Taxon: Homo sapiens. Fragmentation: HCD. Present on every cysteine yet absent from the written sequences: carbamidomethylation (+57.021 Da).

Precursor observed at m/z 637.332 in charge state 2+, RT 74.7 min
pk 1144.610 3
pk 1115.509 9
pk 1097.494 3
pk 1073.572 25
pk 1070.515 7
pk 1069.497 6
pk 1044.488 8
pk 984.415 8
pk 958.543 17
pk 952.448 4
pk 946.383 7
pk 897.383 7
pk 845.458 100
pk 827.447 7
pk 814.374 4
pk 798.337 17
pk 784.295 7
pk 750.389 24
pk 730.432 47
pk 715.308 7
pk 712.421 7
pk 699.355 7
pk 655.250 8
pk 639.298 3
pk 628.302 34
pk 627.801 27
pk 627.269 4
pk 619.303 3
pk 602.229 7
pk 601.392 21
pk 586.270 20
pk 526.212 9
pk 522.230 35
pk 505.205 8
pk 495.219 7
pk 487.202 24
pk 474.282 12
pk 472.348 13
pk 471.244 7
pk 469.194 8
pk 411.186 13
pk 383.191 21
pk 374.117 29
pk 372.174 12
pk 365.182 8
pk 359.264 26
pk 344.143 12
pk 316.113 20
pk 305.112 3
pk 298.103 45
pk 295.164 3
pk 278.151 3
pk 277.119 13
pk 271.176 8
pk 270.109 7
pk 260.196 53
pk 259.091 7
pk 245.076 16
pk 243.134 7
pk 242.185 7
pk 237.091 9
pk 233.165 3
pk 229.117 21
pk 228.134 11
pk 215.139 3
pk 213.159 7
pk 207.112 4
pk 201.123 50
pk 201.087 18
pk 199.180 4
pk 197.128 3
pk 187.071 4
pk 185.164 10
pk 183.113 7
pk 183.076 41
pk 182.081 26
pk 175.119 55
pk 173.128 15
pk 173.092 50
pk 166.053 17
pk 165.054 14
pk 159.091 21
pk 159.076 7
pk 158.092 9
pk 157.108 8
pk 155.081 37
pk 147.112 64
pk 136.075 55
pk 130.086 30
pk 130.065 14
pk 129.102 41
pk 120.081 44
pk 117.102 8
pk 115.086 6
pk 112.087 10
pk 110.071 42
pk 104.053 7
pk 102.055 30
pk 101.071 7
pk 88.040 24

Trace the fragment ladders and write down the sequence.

Precursor (2+) at m/z 637.332: neutral mass 1272.649 Da.

y ions: C-terminus first, starting mass water plus a proton (19.018):
y1 147.112: +128.094 = K
y2 260.196: +113.084 = L/I
y3 359.264: +99.068 = V
y4 472.348: +113.084 = L/I
y5 601.392: +129.044 = E
y6 730.432: +129.040 = E
y7 845.458: +115.026 = D
y8 958.543: +113.085 = L/I
y9 1073.572: +115.029 = D
y10 1144.610: +71.038 = A
Last y ion to MH+: 129.05 = E

The b ladder begins at 1.007 (a proton) and is read from the N-terminus:
b2 201.087: +200.080 = a gap that could be A + E
b3 316.113: +115.026 = D

The matched peptide is EADLDEELVIK, calculated mass 1272.645 Da. The mass differences alone cannot distinguish L from I.

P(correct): 99%
Ion assignments: y7 = 845.458; y1 = 147.112; y2 = 260.196; a2 = 173.092; y6 = 730.432; b3-H2O = 298.103; b2-H2O = 183.076; y1-H2O = 129.102; a1 = 102.055; y1-NH3 = 130.086; internal DEE = 374.117; y3 = 359.264; y9 = 1073.572; internal LDEE = 487.202; Imm-D = 88.040; y5 = 601.392; b3 = 316.113; b2 = 201.087; y8 = 958.543; y4 = 472.348; b4-H2O = 411.186; internal DLD = 344.143; internal EEL = 372.174; b5-H2O = 526.212; b6-H2O = 655.250; y6-H2O = 712.421; y7-H2O = 827.447; internal EELV = 471.244; b8-H2O = 897.383; y2-H2O = 242.185; b7-H2O = 784.295; y10 = 1144.610